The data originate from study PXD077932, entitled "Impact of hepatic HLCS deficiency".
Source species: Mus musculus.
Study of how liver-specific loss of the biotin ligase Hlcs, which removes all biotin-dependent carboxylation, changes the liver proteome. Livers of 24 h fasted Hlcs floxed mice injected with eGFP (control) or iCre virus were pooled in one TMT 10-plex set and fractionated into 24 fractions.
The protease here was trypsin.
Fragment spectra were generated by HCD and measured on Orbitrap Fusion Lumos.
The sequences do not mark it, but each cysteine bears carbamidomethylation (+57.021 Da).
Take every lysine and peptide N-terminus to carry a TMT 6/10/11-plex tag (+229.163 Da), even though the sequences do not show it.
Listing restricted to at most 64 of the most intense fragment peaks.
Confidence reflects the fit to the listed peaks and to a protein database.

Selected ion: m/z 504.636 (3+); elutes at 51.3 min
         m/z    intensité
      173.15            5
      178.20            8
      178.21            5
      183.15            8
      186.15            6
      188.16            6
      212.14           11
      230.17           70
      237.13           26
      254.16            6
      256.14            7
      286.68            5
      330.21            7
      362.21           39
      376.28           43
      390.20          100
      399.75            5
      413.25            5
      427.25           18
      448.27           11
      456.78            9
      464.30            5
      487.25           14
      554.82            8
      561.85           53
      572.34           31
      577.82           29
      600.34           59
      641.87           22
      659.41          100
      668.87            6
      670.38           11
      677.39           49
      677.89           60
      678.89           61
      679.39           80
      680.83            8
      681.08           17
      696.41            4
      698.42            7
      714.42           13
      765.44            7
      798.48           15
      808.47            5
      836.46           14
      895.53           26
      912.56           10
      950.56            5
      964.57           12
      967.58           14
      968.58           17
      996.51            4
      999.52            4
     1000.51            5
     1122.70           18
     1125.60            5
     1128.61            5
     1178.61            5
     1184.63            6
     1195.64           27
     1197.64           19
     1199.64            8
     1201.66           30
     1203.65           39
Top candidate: CPLPRPWK
Chance of being right: 99%
Chemical formula: C65[13C]8H116N16[15N]2O14S; Monoisotopic mass: 1510.8848 Da; Bonds covered: 5 of 7; Protein: Fructose-bisphosphate aldolase B (Aldob, Q91Y97); Position in protein: 290-297; Species: Mus musculus; Neutral mass: 1510.886 Da; Residues whose order the peaks leave open: P4-R5, P6-W7
Fragment annotation: y3 (659.41); b1 (390.20); tag ion (230.17); b3 (600.34); y7^2+ (561.85); y1 (376.28); a1 (362.21); a3 (572.34); y5-NH3 (895.53); b5^2+ (427.25); y7 (1122.70); y4-NH3 (798.48); b5-NH3 (836.46); b2 (487.25); y5-NH3^2+ (448.27); y5 (912.56); y5^2+ (456.78); y3^2+ (330.21); internal PR (254.16); internal PLPR (464.30); y4-NH3^2+ (399.75)